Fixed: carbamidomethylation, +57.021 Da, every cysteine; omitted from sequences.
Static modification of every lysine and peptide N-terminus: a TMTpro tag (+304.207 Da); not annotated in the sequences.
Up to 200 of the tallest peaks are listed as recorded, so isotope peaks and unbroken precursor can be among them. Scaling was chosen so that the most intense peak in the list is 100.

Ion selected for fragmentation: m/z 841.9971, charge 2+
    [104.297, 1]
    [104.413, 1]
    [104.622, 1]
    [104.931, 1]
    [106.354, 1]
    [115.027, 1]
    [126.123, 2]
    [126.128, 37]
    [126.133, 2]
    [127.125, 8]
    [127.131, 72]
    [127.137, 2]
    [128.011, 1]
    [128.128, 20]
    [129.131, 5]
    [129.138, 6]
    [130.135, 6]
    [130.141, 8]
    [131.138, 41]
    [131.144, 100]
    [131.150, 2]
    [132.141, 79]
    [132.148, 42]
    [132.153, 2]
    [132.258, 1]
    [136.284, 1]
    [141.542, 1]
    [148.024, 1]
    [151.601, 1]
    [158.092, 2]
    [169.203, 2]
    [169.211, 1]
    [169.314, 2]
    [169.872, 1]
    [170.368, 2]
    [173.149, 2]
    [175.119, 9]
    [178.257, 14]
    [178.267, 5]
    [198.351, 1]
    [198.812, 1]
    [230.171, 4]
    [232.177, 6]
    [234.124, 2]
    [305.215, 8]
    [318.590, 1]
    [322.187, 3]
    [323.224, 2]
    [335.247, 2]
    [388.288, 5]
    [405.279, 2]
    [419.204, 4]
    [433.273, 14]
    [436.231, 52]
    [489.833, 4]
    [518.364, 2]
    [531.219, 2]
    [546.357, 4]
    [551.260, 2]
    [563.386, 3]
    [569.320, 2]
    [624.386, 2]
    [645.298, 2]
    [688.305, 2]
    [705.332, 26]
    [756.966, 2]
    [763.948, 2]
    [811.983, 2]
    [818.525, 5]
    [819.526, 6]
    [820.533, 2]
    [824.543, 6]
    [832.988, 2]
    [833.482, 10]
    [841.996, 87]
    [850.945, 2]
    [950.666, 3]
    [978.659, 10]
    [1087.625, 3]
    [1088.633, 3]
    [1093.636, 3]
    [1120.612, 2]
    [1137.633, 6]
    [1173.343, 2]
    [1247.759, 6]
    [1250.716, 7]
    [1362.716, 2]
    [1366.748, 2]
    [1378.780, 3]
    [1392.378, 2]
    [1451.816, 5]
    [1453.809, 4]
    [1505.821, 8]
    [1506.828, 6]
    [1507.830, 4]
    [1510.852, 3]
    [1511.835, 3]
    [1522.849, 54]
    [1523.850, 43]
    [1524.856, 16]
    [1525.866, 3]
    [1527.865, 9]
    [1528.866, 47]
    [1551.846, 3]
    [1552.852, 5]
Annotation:
175.119 → y1+ +R
322.187 → y2+ +F
436.231 → y3+ +N
551.260 → y4+ +D
705.332 → y6+ +PG
1137.633 → y7+ +K
569.320 → y7++
1250.716 → y8+ +L
433.273 → b1+ +Q
546.357 → b2+ +L
978.659 → b3+ +K
1247.759 → b6+ +PGD
624.386 → b6++
158.092 → y1-NH3+
419.204 → y3-NH3+
688.305 → y6-NH3+
1120.612 → y7-NH3+
405.279 → a1+
518.364 → a2+
950.666 → a3+
832.988 → prec-H2O++
833.482 → prec-NH3++
841.996 → prec++
531.219 → int. PGDNF
305.215 → cleaved tag
126.123 → reporter
126.128 → reporter
126.133 → reporter
127.125 → reporter
127.131 → reporter
127.137 → reporter
128.128 → reporter
129.131 → reporter
129.138 → reporter
130.135 → reporter
130.141 → reporter
131.138 → reporter
131.144 → reporter
131.150 → reporter
132.141 → reporter
132.148 → reporter
132.153 → reporter
Sequence: QLKPGDNFR
How sure: almost certain
Modified residues: only the fixed ones
Molecular formula: C63[13C]14H125N17[15N]4O20
Monoisotopic mass: 1681.9761 Da
Precursor mass error: +2.1 ppm
Share of listed intensity explained: 68%
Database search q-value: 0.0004
Protein: Titin (Ttn, A2ASS6)
Position in protein: 33186-33194
Taxon: Mus musculus
Measured neutral mass: 1681.980 Da

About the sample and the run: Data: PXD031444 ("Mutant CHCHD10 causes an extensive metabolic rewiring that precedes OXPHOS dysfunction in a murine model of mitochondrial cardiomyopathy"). The specimen is from Mus musculus. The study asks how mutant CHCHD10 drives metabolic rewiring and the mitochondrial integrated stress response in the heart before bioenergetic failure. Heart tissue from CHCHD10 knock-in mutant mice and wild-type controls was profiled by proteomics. Experimental condition: material: heart. Proteins were digested with trypsin. Acquisition: HCD on Orbitrap Fusion Lumos.